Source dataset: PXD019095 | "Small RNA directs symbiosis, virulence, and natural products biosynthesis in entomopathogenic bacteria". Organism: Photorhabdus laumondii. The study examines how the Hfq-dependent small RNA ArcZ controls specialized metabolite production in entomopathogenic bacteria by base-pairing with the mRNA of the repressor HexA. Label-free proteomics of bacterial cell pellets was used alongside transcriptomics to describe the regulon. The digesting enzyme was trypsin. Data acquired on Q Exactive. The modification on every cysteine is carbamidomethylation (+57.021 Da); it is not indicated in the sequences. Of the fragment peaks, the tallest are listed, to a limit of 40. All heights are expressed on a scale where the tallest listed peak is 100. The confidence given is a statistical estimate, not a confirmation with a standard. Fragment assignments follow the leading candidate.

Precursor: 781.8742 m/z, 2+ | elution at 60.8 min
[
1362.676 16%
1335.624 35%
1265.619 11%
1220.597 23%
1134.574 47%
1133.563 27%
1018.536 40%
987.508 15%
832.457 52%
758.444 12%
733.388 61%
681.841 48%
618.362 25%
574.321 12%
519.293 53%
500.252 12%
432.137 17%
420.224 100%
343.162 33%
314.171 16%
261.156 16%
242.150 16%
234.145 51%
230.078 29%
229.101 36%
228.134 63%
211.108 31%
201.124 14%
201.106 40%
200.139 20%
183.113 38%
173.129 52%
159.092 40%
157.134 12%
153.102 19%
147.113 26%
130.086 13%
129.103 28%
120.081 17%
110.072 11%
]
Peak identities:
129.103: y1-H2O+
130.086: y1-NH3+
147.113: y1+
159.092: imm. W
200.139: a2+
211.108: b2-NH3+
228.134: b2+
230.078: internal ND
234.145: y2+
314.171: internal VDV
343.162: b3+
420.224: y3+
432.137: internal NDSD
500.252: internal WVDV
519.293: y4+
618.362: y5+
733.388: y6+
832.457: y7+
1018.536: y8+
1133.563: y9+
1220.597: y10+
1335.624: y11+
Suggested sequence: LNDSDWVDVVWSK (confidence 90%)
PTMs: none
Mass error: -4.7 ppm
Intensity explained: 65%
Backbone bonds with an ion: 11 of 12
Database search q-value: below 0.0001
Species: Photorhabdus laumondii
Residues the ladder does not order: L1-N2
Likely also present: TVPMFNDALAELNK [z=2] - b2+ 201.124, y2+ 261.156, y5+ 574.321, y7+ 758.444, y9+ 987.508, y10+ 1134.574, y11+ 1265.619, y12+ 1362.676